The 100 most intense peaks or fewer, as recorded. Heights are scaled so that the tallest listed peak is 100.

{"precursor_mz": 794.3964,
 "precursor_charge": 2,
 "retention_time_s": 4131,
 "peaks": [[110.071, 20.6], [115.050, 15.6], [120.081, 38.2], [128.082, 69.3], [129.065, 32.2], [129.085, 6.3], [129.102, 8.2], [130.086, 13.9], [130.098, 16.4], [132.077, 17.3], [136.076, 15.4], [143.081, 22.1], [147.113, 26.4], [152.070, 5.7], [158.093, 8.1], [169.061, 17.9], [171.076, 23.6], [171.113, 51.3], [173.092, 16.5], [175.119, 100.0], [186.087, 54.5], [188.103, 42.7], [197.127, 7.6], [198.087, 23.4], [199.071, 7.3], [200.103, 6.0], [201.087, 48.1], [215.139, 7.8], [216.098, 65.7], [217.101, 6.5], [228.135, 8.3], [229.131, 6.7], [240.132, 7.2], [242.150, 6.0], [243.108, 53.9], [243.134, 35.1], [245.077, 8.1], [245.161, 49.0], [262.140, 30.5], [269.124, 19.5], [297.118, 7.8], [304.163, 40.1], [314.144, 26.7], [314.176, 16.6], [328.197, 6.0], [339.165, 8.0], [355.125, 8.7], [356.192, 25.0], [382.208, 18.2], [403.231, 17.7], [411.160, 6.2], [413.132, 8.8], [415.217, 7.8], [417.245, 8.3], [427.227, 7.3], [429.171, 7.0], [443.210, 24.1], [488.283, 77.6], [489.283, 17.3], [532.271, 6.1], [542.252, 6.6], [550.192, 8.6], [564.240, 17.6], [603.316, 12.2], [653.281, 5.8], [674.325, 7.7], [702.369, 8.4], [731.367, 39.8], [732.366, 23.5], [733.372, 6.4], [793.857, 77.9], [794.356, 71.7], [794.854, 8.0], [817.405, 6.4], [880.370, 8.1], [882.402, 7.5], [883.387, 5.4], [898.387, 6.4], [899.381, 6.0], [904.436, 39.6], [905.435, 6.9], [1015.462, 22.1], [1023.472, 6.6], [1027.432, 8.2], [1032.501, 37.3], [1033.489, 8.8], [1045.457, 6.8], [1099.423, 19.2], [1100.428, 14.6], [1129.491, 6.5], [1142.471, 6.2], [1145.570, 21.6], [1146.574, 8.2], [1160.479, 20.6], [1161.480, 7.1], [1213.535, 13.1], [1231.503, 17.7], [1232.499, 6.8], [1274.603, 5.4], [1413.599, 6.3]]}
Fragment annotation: b2 201.087, y9 904.436, y10 1032.501, y1 147.113, b4 443.210, y10-NH3 1015.462, y11 1145.570, y4 403.231, b3 314.176, a2 173.092, y1-NH3 130.086, y7 702.369, y11 M+1 1146.574, y1-H2O 129.102, a4 415.217, y9 M+1 905.435, y8 817.405, y5 532.271, y12 1274.603
Top hit: AELEIQSDAVEAGQK (near certain)
Chemical formula: C66H110N18O27
Monoisotopic mass: 1586.7788 Da
Share of listed intensity explained: 17%
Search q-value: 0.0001
Protein match: Adenine phosphoribosyltransferase (B5FX92)
Species: Taeniopygia guttata
Measured neutral mass: 1586.778 Da

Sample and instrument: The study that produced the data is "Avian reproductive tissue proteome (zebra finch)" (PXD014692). Organism of origin: Taeniopygia guttata. Conditions of this sample: run type: fraction series; extract: RIPA buffer protein extract, SDS-PAGE in-gel tryptic digest. Enzymatic digestion was performed using trypsin. The fragmentation method was HCD, and the measurements were made on Q Exactive.